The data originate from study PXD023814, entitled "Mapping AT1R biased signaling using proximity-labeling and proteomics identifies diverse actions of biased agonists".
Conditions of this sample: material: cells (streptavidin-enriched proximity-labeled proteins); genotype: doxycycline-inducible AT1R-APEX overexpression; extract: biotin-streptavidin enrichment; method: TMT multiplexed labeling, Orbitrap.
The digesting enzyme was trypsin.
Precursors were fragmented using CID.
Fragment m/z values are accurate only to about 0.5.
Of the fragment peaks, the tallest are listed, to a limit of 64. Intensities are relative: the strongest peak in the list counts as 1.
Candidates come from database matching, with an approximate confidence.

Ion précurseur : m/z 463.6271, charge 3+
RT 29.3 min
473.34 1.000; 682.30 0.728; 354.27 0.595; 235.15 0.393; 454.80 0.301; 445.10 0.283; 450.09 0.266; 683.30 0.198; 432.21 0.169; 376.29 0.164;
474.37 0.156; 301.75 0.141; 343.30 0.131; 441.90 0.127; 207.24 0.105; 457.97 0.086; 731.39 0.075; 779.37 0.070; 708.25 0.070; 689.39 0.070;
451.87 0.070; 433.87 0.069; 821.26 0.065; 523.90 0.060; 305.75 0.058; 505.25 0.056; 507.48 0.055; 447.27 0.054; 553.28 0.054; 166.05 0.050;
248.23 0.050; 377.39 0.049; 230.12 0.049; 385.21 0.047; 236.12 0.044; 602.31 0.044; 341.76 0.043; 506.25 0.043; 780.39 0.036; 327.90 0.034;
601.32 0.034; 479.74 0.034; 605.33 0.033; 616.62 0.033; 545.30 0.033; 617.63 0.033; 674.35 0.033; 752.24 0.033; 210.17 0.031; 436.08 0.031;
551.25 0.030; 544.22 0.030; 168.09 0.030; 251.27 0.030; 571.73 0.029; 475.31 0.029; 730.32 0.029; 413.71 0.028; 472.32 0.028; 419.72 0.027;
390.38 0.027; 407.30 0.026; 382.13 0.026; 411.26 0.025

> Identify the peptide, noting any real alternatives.
[TMT6plex]-IPIEPHPK[TMT6plex] [99%]

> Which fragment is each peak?
y1 376.29, y2 473.34, y4^2 354.27, y7^2 523.90, b1 343.30, b4 682.30, precursor-H2O^3 457.97, y1 13C 377.39, y2 13C 474.37, b4 13C 683.30

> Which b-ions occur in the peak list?
b1 and b4.

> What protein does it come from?
APC membrane recruitment protein 2 (AMER2, Q8N7J2), residues 496 to 503.

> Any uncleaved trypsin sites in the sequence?
No, none.

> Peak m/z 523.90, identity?
The ion observed at m/z 523.90 is y7^2. It represents the last 7 residues (PIEPHPK), charge 2+.